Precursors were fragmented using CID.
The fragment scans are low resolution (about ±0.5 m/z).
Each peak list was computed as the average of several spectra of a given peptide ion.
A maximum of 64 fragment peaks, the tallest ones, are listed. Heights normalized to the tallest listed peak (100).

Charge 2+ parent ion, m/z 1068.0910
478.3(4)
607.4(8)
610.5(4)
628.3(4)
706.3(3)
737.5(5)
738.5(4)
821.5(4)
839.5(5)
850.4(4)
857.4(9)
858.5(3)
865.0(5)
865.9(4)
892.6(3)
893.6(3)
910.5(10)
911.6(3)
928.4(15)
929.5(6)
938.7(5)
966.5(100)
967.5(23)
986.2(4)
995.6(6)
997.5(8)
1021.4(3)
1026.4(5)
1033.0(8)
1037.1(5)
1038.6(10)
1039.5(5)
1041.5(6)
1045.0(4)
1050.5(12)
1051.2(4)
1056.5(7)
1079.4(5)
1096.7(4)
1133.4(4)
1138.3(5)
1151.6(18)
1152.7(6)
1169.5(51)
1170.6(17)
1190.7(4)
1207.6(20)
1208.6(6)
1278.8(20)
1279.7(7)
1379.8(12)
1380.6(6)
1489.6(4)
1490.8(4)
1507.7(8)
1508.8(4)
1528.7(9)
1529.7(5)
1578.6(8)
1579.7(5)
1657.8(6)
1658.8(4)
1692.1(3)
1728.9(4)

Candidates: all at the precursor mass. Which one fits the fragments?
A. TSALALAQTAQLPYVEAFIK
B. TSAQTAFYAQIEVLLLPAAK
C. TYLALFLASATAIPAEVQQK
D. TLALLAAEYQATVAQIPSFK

Best fit: A
b and y ions matched: 20 for A, 1 for B, 3 for C and 2 for D.

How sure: secure
Annotated peaks: 478.3 y4, 607.4 y5, 628.3 b7, 706.3 y6, 839.5 b9-H2O, 857.4 b9, 858.5 b9 iso1, 910.5 b10-H2O, 911.6 b10-H2O iso1, 928.4 b10, 929.5 b10 iso1, 966.5 y8, 967.5 y8 iso1, 1038.6 b11-H2O, 1056.5 b11, 1079.4 y9, 1151.6 b12-H2O, 1169.5 b12, 1170.6 b12 iso1, 1190.7 y10-NH3, 1207.6 y10, 1208.6 y10 iso1, 1278.8 y11, 1279.7 y11 iso1, 1379.8 y12, 1489.6 y13-H2O, 1507.7 y13, 1508.8 y13 iso1, 1528.7 b15, 1529.7 b15 iso1, 1657.8 b16, 1658.8 b16 iso1, 1728.9 b17